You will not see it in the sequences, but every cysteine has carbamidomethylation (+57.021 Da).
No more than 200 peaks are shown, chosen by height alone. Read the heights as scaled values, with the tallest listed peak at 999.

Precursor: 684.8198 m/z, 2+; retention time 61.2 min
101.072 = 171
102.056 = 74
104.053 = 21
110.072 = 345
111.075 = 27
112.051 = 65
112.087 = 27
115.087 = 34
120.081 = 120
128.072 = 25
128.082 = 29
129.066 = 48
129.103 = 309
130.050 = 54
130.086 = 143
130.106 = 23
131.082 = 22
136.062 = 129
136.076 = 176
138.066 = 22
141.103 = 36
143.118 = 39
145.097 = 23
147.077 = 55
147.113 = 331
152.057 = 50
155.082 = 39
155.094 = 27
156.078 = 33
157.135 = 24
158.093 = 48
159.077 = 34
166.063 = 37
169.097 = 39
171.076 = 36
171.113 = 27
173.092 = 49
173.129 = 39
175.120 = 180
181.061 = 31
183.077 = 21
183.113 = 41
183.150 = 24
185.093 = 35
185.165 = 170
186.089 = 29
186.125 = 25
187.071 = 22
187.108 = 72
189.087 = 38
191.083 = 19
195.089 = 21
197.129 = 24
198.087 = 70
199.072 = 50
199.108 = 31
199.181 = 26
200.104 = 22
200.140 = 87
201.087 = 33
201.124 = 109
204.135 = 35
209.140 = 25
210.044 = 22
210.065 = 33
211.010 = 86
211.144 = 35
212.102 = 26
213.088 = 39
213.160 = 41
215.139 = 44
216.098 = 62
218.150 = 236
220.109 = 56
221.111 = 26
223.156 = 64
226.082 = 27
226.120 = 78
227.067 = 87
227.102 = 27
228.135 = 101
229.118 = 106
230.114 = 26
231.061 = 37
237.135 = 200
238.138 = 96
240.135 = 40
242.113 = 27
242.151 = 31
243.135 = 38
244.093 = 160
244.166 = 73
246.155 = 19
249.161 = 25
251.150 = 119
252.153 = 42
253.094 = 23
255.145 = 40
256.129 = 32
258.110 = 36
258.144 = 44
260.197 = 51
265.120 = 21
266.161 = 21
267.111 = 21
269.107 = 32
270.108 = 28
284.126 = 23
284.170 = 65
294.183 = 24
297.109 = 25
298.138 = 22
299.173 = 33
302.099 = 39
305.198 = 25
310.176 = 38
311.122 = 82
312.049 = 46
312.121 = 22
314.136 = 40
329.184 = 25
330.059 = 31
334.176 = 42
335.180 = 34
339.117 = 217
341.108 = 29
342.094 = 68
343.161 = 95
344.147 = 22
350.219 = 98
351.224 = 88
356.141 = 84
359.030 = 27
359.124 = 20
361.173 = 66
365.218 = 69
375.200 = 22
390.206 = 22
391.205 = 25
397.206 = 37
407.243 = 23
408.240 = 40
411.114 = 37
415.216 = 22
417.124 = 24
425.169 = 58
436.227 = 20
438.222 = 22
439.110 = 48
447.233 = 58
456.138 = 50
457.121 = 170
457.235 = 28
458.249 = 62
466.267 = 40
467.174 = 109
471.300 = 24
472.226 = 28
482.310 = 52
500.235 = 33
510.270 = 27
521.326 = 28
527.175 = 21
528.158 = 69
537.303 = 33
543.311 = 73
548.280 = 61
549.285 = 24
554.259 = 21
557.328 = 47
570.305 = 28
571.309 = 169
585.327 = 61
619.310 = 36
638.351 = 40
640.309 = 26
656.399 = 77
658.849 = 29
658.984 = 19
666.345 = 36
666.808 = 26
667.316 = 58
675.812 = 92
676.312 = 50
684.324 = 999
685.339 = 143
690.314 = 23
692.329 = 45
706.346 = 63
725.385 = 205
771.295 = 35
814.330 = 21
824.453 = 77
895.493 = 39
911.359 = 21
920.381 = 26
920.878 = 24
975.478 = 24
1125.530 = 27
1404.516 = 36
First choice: QDDDAVSTATFAK, confident
Monoisotopic mass: 1367.6205 Da | Intensity explained: 26% | Bond coverage: 11 of 12 | Source protein: Moesin/ezrin/radixin homolog 1 (frm-1, G5EEG8) | Protein positions: 403-415 | Organism: Caenorhabditis elegans | Neutral mass: 1367.625 Da | Order not fixed by the main ion series: Q1-D2
Assigned peaks: [(101.072, "a1"), (120.081, "imm(F)"), (129.103, "y1-H2O"), (130.086, "y1-NH3"), (130.106, "y1-H2O M+1"), (147.113, "y1"), (200.140, "y2-H2O"), (201.124, "y2-NH3"), (216.098, "a2"), (218.150, "y2"), (226.082, "b2-H2O"), (227.067, "b2-NH3"), (240.135, "internal AVS-H2O"), (244.093, "b2"), (258.144, "internal AVS"), (302.099, "internal DDA"), (341.108, "b3-H2O"), (342.094, "b3-NH3"), (359.124, "b3"), (361.173, "internal STAT"), (365.218, "y3"), (417.124, "internal DDDA"), (456.138, "b4-H2O"), (457.121, "b4-NH3"), (466.267, "y4"), (527.175, "b5-H2O"), (528.158, "b5-NH3"), (537.303, "y5"), (638.351, "y6"), (675.812, "parent-H2O 2+"), (676.312, "parent-H2O 2+ M+1"), (725.385, "y7"), (814.330, "b8-H2O"), (824.453, "y8"), (895.493, "y9")]

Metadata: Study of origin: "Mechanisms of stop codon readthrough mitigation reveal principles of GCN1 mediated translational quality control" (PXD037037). The study covers Caenorhabditis elegans and Homo sapiens. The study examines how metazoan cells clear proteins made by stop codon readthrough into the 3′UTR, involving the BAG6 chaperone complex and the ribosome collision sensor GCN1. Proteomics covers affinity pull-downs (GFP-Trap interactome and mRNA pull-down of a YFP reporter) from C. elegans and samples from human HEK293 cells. Proteolysis: trypsin. Mass spectrometer Q Exactive HF, fragmentation HCD.